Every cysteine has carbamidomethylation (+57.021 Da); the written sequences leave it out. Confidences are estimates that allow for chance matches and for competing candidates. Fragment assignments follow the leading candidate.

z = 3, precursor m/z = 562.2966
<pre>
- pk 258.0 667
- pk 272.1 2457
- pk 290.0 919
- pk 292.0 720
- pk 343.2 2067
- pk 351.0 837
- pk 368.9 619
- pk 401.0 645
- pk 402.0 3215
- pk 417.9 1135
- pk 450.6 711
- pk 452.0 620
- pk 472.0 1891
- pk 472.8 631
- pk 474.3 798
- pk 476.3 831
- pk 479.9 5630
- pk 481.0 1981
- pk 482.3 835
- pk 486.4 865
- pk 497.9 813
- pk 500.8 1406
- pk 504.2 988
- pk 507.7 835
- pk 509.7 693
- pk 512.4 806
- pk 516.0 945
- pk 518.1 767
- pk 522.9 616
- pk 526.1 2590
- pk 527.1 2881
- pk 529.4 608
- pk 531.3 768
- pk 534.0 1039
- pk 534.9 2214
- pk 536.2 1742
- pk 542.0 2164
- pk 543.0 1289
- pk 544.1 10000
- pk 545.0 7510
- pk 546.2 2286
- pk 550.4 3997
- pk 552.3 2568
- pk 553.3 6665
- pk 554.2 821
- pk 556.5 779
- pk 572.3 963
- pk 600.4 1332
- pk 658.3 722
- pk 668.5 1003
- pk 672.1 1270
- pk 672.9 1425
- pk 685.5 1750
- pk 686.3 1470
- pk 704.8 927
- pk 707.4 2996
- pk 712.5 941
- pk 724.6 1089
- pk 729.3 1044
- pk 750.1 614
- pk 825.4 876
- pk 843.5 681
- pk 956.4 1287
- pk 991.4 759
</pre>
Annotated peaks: y2 (272.1), y3 (343.2), y4 (472.0), y9(2+) (500.8), precursor-H2O(3+) (556.5), b5 (572.3), y5 (600.4), b12(2+) (672.1), b6 (685.5), b13(2+) (707.4), y6 (729.3), b8 (843.5), b9 (956.4)
Candidate: TVEEIISALEQEAPR, 0.90
Mods: none | Monoisotopic mass: 1683.8679 Da | Error: +0.0 ppm | Intensity explained: 19% | Bonds covered: 8 of 14 | Precursor neutral mass: 1683.868 Da

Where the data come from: Enzyme: trypsin. Fragmentation technique: CID. Fragment masses are of low resolution, good to about 0.5 m/z.